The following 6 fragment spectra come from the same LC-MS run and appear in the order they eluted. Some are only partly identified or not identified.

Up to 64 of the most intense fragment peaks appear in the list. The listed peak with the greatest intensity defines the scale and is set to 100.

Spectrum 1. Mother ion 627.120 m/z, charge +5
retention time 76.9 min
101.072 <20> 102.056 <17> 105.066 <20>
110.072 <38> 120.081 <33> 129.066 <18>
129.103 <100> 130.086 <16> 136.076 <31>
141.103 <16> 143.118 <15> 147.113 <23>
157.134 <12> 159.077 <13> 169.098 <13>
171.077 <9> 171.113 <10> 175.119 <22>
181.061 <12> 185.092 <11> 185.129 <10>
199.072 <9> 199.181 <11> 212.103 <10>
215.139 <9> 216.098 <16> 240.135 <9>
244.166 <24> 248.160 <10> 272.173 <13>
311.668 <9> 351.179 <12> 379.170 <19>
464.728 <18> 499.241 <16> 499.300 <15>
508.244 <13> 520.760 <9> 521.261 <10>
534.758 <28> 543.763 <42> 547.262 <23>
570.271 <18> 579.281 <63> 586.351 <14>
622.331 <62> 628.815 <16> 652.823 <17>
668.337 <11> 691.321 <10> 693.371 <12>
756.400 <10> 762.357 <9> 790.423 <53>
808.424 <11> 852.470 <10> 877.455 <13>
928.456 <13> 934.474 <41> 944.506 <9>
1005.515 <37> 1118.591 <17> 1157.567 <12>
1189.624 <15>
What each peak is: int(GA-CO) 101.072 | immonium E 102.056 | immonium H 110.072 | int(GA) 129.066 | y(1)-H2O 129.103 | y(1)-NH3 130.086 | int(PA-CO) 141.103 | int(AV-CO) 143.118 | y(1) 147.113 | int(LA-CO) 157.134 | int(SA) 159.077 | int(PA) 169.098 | int(AV) 171.113 | int(SP) 185.092 | int(LA) 185.129 | int(TL) 215.139 | int(ASG) 216.098 | y(2) 244.166 | y(6)++ 311.668 | int(PSGH) 379.170 | b(9)++ 464.728 | b(10)-H2O++ 499.241 | b(4) 499.300 | b(10)++ 508.244 | b(11)-H2O++ 534.758 | b(11)++ 543.763 | int(PAPSGH) 547.262 | b(12)-H2O++ 570.271 | b(12)++ 579.281 | y(6) 622.331 | b(13)++ 628.815 | b(6)-NH3 668.337 | y(7) 693.371 | b(7) 756.400 | y(8) 790.423 | y(9) 877.455 | b(9) 928.456 | y(10) 934.474 | y(11) 1005.515 | y(12) 1118.591 | b(12) 1157.567 | y(13) 1189.624
Rank 1: RKVDEGAGDSAAVASGGAQ[Deamidated]TLALAGSPAPSGHPK
Confidence in the match: 85%
Not ruled out: RKVDEGAGDSAAVASGGAQTLALAGSPAPSGHPK with an M+1 precursor, probability 15%
Matched intensity: 76%
Residues the ladder does not order: R1-D4, E5-A7, G8-D9, A14-L21, P29-H32

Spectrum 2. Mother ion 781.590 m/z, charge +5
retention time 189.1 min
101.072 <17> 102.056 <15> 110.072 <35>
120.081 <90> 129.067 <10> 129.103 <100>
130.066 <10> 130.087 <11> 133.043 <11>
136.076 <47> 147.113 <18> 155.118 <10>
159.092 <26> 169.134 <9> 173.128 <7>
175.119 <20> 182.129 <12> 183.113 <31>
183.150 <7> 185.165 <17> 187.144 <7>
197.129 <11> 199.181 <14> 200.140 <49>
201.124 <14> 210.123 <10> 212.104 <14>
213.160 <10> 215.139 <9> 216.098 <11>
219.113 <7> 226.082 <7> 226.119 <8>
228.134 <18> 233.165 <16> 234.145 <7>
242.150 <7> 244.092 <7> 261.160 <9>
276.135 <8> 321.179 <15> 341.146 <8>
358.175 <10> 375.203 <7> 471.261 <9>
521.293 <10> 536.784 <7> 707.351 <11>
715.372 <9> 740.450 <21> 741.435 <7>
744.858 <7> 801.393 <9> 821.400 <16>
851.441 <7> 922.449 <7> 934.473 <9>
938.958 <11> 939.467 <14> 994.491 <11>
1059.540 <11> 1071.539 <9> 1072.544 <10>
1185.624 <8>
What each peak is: a(1) 101.072 | immonium E 102.056 | immonium H 110.072 | immonium F 120.081 | y(1)-H2O 129.103 | y(1)-NH3 130.087 | immonium C(cam) 133.043 | y(1) 147.113 | immonium W 159.092 | int(TV-CO) 173.128 | int(TV-H2O) 183.113 | a(2) 200.140 | int(TV) 201.124 | b(2)-H2O 210.123 | int(PN) 212.104 | int(NE-CO) 216.098 | int(NE-H2O) 226.082 | b(2) 228.134 | int(FL-CO) 233.165 | y(2) 234.145 | int(LQ) 242.150 | int(NE) 244.092 | int(FL) 261.160 | int(QF) 276.135 | y(3) 321.179 | int(PNE) 341.146 | b(3)-NH3 358.175 | b(3) 375.203 | b(4)-NH3 471.261 | y(5) 521.293 | b(9)-NH3++ 536.784 | y(7) 707.351 | y(13)++ 744.858 | y(14)++ 801.393 | y(8) 821.400 | y(9) 934.473 | y(16)++ 938.958 | y(16)++ isotope 939.467 | y(17)-NH3++ 994.491 | y(18)++ 1059.540 | y(10) 1071.539 | b(9)-NH3 1072.544 | b(10)-NH3 1185.624
Rank 1: QVFLATWKDIPNEN[Deamidated]ELQFQIKEC[Carbamidomethyl]HLNADTVSSK
Confidence in the match: 40%
Not ruled out: QVFLATWKDIPN[Deamidated]ENELQFQIKEC[Carbamidomethyl]HLNADTVSSK, probability 35%; QVFLATWKDIPNENELQFQ[Deamidated]IKEC[Carbamidomethyl]HLNADTVSSK, probability 5%

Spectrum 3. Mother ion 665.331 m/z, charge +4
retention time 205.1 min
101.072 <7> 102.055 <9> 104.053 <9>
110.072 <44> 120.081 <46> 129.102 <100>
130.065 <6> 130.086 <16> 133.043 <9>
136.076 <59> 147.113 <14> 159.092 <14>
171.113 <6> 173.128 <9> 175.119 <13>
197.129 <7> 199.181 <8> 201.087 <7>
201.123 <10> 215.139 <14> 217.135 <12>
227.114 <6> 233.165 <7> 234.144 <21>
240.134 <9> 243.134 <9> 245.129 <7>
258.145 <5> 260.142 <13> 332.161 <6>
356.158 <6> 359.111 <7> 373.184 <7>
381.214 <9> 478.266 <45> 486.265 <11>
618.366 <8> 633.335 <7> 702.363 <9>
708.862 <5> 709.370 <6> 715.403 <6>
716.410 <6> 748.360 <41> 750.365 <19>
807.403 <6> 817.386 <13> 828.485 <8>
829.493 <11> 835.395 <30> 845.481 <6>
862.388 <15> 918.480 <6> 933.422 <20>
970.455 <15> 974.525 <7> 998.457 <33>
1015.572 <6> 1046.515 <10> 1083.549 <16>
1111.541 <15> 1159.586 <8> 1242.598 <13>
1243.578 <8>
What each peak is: immonium E 102.055 | immonium M 104.053 | immonium H 110.072 | immonium F 120.081 | y(1)-H2O 129.102 | y(1)-NH3 130.086 | immonium C(cam) 133.043 | immonium Y 136.076 | y(1) 147.113 | int(EI-CO) 215.139 | int(PF-CO) 217.135 | b(2)-NH3 227.114 | y(2) 234.144 | int(KE-H2O) 240.134 | int(EI) 243.134 | int(PF) 245.129 | int(KE) 258.145 | int(MK) 260.142 | int(PFS) 332.161 | b(3)-NH3 356.158 | b(3) 373.184 | y(3) 381.214 | y(4) 478.266 | b(4) 486.265 | b(5) 633.335 | y(6) 702.363 | y(12)++ 708.862 | y(12)++ isotope 709.370 | b(6) 748.360 | b(12)++ 750.365 | a(7) 807.403 | b(7)-H2O 817.386 | b(7) 835.395 | y(7) 862.388 | y(8) 933.422 | b(16)-NH3++ 970.455 | b(8) 998.457 | y(9) 1046.515 | a(9) 1083.549 | b(9) 1111.541 | y(10) 1159.586 | b(10) 1242.598
Rank 1: SREIFDSYIMKELLAC[Carbamidomethyl]SHPFSK
Confidence in the match: 99%
Matched intensity: 81%
Residues the ladder does not order: S1-E3, K11-E12, S17-H18

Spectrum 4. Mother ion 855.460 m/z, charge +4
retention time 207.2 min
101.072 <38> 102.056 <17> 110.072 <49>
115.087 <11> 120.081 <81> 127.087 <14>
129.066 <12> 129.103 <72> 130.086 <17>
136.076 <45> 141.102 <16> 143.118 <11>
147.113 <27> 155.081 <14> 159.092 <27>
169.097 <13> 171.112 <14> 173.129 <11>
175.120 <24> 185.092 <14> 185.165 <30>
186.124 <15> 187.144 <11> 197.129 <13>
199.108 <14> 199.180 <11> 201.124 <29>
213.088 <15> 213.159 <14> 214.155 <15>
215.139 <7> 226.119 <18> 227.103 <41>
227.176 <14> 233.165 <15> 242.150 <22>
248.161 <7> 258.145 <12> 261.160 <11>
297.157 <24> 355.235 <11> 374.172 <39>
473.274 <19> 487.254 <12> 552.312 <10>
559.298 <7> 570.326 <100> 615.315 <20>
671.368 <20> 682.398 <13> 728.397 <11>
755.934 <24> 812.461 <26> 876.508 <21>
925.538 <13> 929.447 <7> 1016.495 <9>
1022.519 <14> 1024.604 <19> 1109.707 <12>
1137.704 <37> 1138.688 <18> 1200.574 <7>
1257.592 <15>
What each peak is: immonium Q 101.072 | immonium E 102.056 | immonium F 120.081 | y(1)-H2O 129.103 | y(1)-NH3 130.086 | a(2) 143.118 | y(1) 147.113 | b(2) 171.112 | y(2) 248.161 | int(PAQ) 297.157 | int(LQL) 355.235 | int(PEF) 374.172 | y(4) 473.274 | int(LPEF) 487.254 | y(5)-H2O 552.312 | y(5) 570.326 | int(PEFLQ) 615.315 | y(6) 671.368 | b(12)++ 682.398 | int(PEFLQL) 728.397 | b(13)++ 755.934 | b(7) 812.461 | b(15)++ 876.508 | b(8) 925.538 | y(8) 929.447 | y(9) 1016.495 | b(9) 1024.604 | a(10) 1109.707 | b(10) 1137.704 | y(11) 1200.574 | y(12) 1257.592
Rank 1: GLLRKEDLVLPEFLQLPAQGPSSEETPPQTK with an M+1 precursor
Confidence in the match: 60%
Not ruled out: GLLRKEDLVLPEFLQLPAQ[Deamidated]GPSSEETPPQTK, probability 25%

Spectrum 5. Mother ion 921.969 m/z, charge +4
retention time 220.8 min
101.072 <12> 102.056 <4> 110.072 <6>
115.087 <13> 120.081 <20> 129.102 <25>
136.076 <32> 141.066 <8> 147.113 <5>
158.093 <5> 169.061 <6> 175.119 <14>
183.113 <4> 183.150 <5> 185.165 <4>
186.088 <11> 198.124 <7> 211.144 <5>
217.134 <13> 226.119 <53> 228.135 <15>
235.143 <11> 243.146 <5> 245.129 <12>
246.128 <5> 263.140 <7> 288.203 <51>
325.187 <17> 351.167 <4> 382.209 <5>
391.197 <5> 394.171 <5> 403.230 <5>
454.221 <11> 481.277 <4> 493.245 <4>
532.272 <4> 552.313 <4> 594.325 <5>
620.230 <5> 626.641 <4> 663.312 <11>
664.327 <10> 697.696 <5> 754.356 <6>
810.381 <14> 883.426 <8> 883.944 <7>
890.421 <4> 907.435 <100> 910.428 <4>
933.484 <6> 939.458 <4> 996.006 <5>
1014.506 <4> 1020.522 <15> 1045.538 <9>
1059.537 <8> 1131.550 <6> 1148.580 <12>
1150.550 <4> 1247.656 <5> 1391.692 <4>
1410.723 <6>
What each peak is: immonium Q 101.072 | immonium E 102.056 | immonium H 110.072 | immonium F 120.081 | immonium Y 136.076 | a(2) 158.093 | b(2)-NH3 169.061 | y(1) 175.119 | int(LP-CO) 183.150 | b(2) 186.088 | int(PQ-CO) 198.124 | int(LP) 211.144 | int(FP-CO) 217.134 | int(PQ) 226.119 | int(QV) 228.135 | int(VY-CO) 235.143 | int(FP) 245.129 | int(VY) 263.140 | y(2) 288.203 | int(PQV) 325.187 | int(PQVG) 382.209 | int(YVQ) 391.197 | b(4)-NH3 394.171 | y(3) 403.230 | y(7)++ 454.221 | int(PQVGV) 481.277 | b(5)-NH3 493.245 | y(4) 532.272 | int(PQVGVA) 552.313 | y(5) 663.312 | y(6) 810.381 | y(7) 907.435 | y(8) 1020.522 | y(9)-NH3 1131.550 | y(9) 1148.580 | y(10) 1247.656
Rank 1: ANPQVGVAFPHIKHNYEC[Carbamidomethyl]LVYVQLPFMEDLR
Confidence in the match: 90%
Matched intensity: 74%
Residues the ladder does not order: A1-N2, P3-Y21

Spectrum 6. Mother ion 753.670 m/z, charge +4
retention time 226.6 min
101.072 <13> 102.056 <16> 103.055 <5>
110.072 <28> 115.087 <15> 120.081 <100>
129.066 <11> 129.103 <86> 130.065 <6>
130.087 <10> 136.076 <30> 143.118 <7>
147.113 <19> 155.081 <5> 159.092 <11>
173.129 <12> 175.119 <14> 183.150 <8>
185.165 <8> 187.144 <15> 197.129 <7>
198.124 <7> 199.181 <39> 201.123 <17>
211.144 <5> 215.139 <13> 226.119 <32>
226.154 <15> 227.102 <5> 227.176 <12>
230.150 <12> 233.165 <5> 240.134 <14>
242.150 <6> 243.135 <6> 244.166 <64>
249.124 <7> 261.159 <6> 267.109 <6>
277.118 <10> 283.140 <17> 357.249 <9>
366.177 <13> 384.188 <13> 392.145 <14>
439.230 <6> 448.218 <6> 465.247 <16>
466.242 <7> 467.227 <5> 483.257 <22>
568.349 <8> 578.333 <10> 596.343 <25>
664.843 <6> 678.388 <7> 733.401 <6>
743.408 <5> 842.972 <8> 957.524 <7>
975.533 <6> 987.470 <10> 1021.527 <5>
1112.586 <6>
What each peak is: immonium Q 101.072 | immonium E 102.056 | immonium H 110.072 | immonium F 120.081 | y(1)-H2O 129.103 | y(1)-NH3 130.087 | y(1) 147.113 | a(2) 199.181 | y(2)-H2O 226.154 | b(2) 227.176 | y(2) 244.166 | int(PQG) 283.140 | y(3) 357.249 | int(PQGT) 384.188 | int(FED) 392.145 | int(SIEH) 467.227 | int(PQGTV) 483.257 | int(PQGTVI) 596.343 | y(12)++ 678.388 | y(15)++ 842.972
Rank 1: LLPQGTVIFEDISIEHFEGTVTKVIPK with an M+1 precursor
Confidence in the match: 90%
Matched intensity: 55%
Residues the ladder does not order: P3-I12, S13-E15, H16-V24

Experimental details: The sample was obtained from Homo sapiens. Cytoplasmic protein fraction of PBMCs, tryptic digestion, shotgun LC-MS/MS on a Q Exactive. Sample details: material: peripheral blood mononuclear cells; treatment: inflammatory stimulation; extract: cytoplasmic protein fraction; method: Q Exactive, shotgun LC-MS/MS. Proteolysis: trypsin. Dissociation method: HCD.